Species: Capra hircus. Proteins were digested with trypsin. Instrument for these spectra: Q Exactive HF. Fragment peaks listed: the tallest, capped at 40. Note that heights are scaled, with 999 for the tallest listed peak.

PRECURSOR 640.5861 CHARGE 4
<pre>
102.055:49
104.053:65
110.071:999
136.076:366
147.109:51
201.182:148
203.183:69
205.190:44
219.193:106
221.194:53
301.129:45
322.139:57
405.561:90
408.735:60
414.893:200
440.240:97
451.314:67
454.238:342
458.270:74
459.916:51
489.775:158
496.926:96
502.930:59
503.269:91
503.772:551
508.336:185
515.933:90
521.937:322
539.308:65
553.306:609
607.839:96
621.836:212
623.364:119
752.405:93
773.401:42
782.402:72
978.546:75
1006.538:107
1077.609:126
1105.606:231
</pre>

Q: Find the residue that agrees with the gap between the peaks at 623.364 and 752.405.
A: Observed 129.041, residue mass 129.043, matched to glutamate (E).

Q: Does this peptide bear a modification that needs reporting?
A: Yes, the peptide bears an iTRAQ 8-plex tag on the N-terminus, carbamidomethylation on C5 and an iTRAQ 8-plex tag on K17.

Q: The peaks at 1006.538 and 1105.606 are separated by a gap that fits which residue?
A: That is a gap of 99.068, so it matches valine (V) (residue mass 99.068).

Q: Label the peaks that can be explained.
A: y1 +K(itraq8) = 451.31 | y2 +G = 508.34 | y3 +D = 623.36 | y4 +E = 752.41 | b5++ = 454.24 | b6 +V = 1006.54 | b6++ = 503.77 | b7 +V = 1105.61 | b7++ = 553.31 | b8++ +H = 621.84 | b8+++ = 414.89 | b10+++ +YT = 502.93 | b11++ +G = 782.40 | b11+++ = 521.94 | b11-H2O++ = 773.40 | a6 = 978.55 | a7 = 1077.61 | internal-HY = 301.13 | internal-YTG = 322.14 | imm. E = 102.06 | imm. M = 104.05 | imm. H = 110.07 | imm. Y = 136.08

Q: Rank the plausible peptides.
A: {"(itraq8)-RGQTC(cam)VVHYTGMLEDGK(itraq8)": "high, 99%"}

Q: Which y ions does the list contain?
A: y1, y2, y3 and y4.

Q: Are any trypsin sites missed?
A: No cut occurred after R1, so the count is 1.

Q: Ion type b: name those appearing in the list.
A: b5, b6, b7, b8, b10 and b11.

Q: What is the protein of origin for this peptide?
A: peptidylprolyl isomerase (LOC108637382, A0A452DYZ1), residues 19 to 35; number of other genes with the same peptide: 1.